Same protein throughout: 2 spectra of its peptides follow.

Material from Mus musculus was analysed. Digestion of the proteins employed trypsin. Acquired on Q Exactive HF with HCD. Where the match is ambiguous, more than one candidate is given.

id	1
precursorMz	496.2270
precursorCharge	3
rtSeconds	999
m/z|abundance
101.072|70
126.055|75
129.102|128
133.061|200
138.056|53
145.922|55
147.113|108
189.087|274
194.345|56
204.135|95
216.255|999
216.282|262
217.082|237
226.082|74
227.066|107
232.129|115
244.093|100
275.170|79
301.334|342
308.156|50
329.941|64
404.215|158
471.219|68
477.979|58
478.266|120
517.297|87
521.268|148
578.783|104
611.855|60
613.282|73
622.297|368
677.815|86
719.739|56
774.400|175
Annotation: y1 (147.113), y2 (204.135), y3 (275.170), y9++ (521.268), y10++ (578.783), y11++ (622.297), b2 (244.093), y1-H2O (129.102), y12-NH3++ (677.815), b2-H2O (226.082), b2-NH3 (227.066), immonium Q (101.072)
Candidates, best first:
1. DQSDQCLREHAGK | secure

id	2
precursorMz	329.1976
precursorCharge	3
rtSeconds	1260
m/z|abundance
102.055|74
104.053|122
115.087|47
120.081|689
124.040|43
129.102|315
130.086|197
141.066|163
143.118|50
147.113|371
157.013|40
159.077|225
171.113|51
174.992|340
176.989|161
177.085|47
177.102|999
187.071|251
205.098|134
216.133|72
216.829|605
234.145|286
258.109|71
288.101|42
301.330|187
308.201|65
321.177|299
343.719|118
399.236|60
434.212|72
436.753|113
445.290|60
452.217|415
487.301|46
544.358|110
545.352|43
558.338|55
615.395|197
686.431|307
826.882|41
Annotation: y1 (147.113), y4 (445.290), y5 (544.358), y6 (615.395), y6++ (308.201), y7 (686.431), y7++ (343.719), y9++ (436.753), b2 (171.113), y1-H2O (129.102), y1-NH3 (130.086), y8-H2O++ (399.236), a2 (143.118), internal GEA (258.109), immonium E (102.055)
Candidates, best first:
1. LGEAAVRAAK | secure

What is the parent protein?
Methylcrotonoyl-CoA carboxylase subunit alpha, mitochondrial (Mccc1, Q99MR8).

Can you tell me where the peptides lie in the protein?
DQSDQCLREHAGK (181-193), LGEAAVRAAK (298-307).

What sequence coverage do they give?
3% coverage, from 23 of 717 residues.